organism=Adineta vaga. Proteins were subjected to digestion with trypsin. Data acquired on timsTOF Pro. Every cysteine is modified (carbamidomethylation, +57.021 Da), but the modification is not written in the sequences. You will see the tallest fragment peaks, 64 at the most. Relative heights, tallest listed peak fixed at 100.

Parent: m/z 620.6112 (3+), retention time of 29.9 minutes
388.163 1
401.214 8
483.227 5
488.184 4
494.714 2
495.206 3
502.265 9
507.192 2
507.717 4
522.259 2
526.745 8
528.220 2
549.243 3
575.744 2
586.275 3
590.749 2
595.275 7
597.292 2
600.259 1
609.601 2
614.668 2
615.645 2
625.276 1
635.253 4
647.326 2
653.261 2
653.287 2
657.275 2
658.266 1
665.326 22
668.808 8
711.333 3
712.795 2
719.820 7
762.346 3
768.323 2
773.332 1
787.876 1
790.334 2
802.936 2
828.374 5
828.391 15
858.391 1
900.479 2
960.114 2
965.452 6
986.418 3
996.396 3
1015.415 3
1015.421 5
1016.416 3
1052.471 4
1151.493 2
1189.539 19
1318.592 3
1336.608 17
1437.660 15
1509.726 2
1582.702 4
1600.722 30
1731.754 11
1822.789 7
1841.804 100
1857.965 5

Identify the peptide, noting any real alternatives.
QMYTFHSHYYTPER
Estimated confidence: firm

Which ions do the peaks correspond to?
388.163 internal SHY; 401.214 y3; 483.227 y7++; 502.265 y4; 507.192 b4-NH3; 507.717 b8-H2O++; 526.745 y8++; 549.243 internal YTFH; 586.275 y9-H2O++; 595.275 y9++; 665.326 y5; 668.808 y10++; 790.334 b6-H2O; 828.391 y6; 965.452 y7; 1015.415 b8-NH3; 1016.416 b8-NH3 isotope; 1052.471 y8; 1189.539 y9; 1318.592 y10-H2O; 1336.608 y10; 1437.660 y11; 1582.702 y12-H2O; 1600.722 y12; 1731.754 y13

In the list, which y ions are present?
y3, y4, y5, y6, y7, y8, y9, y10, y11, y12 and y13.

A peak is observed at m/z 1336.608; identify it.
What appears at m/z 1336.608 is y10, namely the last 10 residues (FHSHYYTPER), charge 1+.